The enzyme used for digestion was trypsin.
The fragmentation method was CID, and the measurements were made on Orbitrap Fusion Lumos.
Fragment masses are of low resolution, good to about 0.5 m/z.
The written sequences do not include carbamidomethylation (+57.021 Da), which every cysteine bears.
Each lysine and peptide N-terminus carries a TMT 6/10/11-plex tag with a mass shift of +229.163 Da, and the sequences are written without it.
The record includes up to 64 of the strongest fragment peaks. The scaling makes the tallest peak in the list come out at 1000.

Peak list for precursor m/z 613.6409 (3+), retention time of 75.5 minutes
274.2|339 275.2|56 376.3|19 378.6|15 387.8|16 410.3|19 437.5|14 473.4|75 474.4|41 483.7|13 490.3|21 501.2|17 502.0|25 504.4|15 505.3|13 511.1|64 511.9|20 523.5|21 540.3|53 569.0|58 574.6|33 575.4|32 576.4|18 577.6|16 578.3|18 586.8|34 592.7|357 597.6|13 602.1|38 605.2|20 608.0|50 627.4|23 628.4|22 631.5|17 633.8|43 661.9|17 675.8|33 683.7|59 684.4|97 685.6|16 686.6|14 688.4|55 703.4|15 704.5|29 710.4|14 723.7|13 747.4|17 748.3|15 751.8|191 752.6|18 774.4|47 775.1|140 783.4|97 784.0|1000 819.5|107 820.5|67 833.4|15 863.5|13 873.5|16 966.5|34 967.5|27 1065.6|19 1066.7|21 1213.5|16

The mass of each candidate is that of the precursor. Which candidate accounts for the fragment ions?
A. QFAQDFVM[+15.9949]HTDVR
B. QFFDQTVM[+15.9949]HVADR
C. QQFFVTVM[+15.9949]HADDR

It's A: QFAQDFVM[+15.9949]HTDVR.

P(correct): 99%
What each peak is: 274.2 -> y2; 819.5 -> b5; 783.4 -> b11(2+); 820.5 -> b5 isotope; 511.1 -> y8(2+); 774.4 -> y6; 966.5 -> b6; 704.5 -> b4; 627.4 -> y5; 490.3 -> y4